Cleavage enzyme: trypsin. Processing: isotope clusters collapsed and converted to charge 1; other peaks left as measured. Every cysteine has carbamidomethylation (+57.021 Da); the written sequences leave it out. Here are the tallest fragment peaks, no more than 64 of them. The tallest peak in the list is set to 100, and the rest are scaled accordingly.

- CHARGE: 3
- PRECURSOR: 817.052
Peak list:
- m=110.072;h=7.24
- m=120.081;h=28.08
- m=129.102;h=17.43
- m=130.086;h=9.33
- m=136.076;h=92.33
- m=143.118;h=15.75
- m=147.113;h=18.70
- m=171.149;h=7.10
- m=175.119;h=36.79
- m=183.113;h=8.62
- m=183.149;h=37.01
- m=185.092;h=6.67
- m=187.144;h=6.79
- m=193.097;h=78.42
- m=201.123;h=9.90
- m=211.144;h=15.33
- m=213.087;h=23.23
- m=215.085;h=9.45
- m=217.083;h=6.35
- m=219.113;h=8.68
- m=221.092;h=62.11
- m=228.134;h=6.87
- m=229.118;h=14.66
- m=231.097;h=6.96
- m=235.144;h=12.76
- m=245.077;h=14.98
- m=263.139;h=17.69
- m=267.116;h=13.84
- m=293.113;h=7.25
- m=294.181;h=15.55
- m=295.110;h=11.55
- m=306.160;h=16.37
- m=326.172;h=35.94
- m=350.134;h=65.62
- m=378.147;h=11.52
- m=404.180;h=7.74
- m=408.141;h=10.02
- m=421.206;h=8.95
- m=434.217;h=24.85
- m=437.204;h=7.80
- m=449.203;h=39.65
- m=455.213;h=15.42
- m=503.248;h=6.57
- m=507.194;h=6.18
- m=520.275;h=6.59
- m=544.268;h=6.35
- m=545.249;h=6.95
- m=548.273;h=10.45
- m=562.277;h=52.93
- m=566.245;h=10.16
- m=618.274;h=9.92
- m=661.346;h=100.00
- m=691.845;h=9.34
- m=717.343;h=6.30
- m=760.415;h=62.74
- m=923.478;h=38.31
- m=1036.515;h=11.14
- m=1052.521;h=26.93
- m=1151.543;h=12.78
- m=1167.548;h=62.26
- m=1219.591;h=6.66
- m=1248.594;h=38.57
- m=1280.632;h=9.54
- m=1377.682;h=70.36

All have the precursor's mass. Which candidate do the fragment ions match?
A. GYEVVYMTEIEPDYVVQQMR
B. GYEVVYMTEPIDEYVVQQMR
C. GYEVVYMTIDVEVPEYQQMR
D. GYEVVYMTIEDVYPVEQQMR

GYEVVYMTEPIDEYVVQQMR, listed as B. Matched b and y ions stand at 12 for A, 15 for B, 8 for C and 8 for D.

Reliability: 99%
Identified fragments:
175.119 y1 +R
306.160 y2 +M
434.217 y3 +Q
562.277 y4 +Q
661.346 y5 +V
760.415 y6 +V
923.478 y7 +Y
1052.521 y8 +E
1167.548 y9 +D
1280.632 y10 +I
1377.682 y11 +P
221.092 b2 +GY
350.134 b3 +E
449.203 b4 +V
548.273 b5 +V
544.268 y4-H2O
545.249 y4-NH3
193.097 a2
421.206 a4
520.275 a5
183.149 internal PI-CO
201.123 internal EV-CO
211.144 internal PI
213.087 internal TE-H2O
217.083 internal DE-CO
228.134 internal VQ
229.118 internal EV
231.097 internal TE
235.144 internal VY-CO
245.077 internal DE
263.139 internal VY
267.116 internal YM-CO
293.113 internal YE
295.110 internal YM
326.172 internal PID
408.141 internal DEY
455.213 internal EPID
618.274 internal PIDEY
717.343 internal PIDEYV
136.076 imm Y